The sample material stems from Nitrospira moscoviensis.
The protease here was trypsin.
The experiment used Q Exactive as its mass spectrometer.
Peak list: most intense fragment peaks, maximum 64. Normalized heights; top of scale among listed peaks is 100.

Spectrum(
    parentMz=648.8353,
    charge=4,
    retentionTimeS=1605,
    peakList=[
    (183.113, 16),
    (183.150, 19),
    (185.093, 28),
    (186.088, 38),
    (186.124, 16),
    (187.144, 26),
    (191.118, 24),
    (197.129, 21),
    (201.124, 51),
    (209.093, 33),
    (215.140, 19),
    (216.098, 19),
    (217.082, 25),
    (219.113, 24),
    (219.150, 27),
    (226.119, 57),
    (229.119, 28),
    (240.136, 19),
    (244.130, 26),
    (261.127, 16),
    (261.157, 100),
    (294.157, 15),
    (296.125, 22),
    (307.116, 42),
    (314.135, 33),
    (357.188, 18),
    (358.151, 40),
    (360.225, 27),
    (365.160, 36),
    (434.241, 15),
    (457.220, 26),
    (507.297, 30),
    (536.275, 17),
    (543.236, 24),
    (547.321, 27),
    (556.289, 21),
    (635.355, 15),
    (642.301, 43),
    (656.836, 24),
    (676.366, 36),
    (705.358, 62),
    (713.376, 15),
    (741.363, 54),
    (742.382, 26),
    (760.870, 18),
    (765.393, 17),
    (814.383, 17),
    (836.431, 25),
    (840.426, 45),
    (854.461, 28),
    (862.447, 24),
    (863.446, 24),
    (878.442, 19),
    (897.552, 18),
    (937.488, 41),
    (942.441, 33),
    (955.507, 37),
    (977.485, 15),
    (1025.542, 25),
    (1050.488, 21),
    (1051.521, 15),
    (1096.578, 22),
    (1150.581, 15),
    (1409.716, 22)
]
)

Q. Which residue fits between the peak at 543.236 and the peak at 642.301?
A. Gap 99.065: valine (V), residue mass 99.068.

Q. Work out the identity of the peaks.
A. [(261.157, "y2+"), (360.225, "y3+"), (507.297, "y4+"), (840.426, "y7+"), (1025.542, "y9+"), (1096.578, "y10+"), (656.836, "y12++"), (1409.716, "y13+"), (705.358, "y13++"), (186.088, "b2+"), (543.236, "b5+"), (642.301, "b6+"), (741.363, "b7+"), (854.461, "b8+"), (955.507, "b9+"), (244.130, "y2-NH3+"), (765.393, "y6-H2O+"), (760.870, "y14-H2O++"), (836.431, "b8-H2O+"), (937.488, "b9-H2O+"), (713.376, "a7+"), (294.157, "internal-GHV"), (296.125, "internal-EPS-H2O"), (314.135, "internal-EPS"), (358.151, "internal-YGH"), (457.220, "internal-YGHV")]

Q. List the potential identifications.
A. GQYGHVVLTVEPSEAGKGFEFVNK (confident)
Probably co-isolated: FATNWELSTAR (2+), giving b2+ 219.113, y5+ 547.321, y6+ 676.366, y7+ 862.447, b9+ 1050.488